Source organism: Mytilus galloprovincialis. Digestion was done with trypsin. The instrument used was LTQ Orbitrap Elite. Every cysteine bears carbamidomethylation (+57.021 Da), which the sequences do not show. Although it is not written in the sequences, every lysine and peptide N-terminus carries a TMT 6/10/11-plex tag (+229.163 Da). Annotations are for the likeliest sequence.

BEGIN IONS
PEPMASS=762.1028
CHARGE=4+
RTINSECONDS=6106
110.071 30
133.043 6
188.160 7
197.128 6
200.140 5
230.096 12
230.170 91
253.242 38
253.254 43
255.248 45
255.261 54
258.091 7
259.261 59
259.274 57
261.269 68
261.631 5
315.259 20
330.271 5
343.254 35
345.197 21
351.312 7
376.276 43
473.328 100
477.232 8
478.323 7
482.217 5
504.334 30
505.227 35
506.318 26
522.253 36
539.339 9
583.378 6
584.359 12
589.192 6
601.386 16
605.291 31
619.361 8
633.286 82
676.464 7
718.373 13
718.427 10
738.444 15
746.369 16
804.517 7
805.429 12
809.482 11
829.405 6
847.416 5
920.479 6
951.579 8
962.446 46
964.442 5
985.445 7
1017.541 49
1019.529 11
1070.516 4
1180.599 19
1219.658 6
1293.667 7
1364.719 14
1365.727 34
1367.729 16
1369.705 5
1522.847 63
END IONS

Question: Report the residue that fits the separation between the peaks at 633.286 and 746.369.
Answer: Peak-to-peak difference 113.083; matches leucine or isoleucine (L/I), residue mass 113.084.

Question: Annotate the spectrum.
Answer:
y1 376.276
y2 473.328
y3 601.386
y4 738.444
y5 809.482
y8 1219.658
b1 345.197
b2 505.227
b3 633.286
b4 746.369
b5 847.416
b6 962.446
y3-H2O 583.378
y3-NH3 584.359
y14-NH3(2+) 985.445
b5-H2O 829.405
a2 477.232
a3 605.291
a4 718.373
int(HCLA) 482.217
int(PCTDD) 589.192
Imm-H 110.071
Imm-C(cam) 133.043
intact tag 230.170

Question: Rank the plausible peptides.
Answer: DCQITDPCTDDEFHCLAHQPK
How sure: secure
Lower-ranked matches: -

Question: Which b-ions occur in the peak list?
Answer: b1, b2, b3, b4, b5 and b6.